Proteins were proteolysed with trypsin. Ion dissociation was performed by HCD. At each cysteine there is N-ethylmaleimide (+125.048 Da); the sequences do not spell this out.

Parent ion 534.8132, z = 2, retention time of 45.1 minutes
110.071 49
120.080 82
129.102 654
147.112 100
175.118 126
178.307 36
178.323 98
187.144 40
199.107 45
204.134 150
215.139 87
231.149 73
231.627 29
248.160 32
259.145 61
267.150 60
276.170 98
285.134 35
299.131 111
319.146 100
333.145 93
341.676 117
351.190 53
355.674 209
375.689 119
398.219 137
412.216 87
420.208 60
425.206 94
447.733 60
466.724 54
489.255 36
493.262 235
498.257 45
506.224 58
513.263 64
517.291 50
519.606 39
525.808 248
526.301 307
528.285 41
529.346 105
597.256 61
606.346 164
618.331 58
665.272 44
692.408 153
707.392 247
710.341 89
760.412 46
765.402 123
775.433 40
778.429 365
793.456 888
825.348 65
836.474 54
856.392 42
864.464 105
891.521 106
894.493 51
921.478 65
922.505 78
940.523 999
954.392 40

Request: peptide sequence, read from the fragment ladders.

The 2+ precursor ion, m/z 534.8132, has neutral mass 1067.612 Da.

y series | from C-terminus | start H2O + H+ (19.018):
y1 175.118: +156.100 = R
y 529.346: +354.228 = residues left unassigned
y 692.408: +163.062 = Y
y 793.456: +101.048 = T
y 940.523: +147.067 = F
Difference between MH+ and the last y ion: 128.10 = K

From these steps alone: KFTY<gap 354.228>R.

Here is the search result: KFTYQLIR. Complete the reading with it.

- QLI: calculated 354.227, observed 354.228
Its calculated mass is 1067.613 Da, and the precursor gives 1067.612.

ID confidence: high
Peaks accounted for: 120.080 imm(F) | 175.118 y1 | 259.145 b2-NH3 | 276.170 b2 | 525.808 p-H2O(2+) | 526.301 p-NH3(2+) | 529.346 y4 | 692.408 y5 | 793.456 y6 | 922.505 y7-H2O | 940.523 y7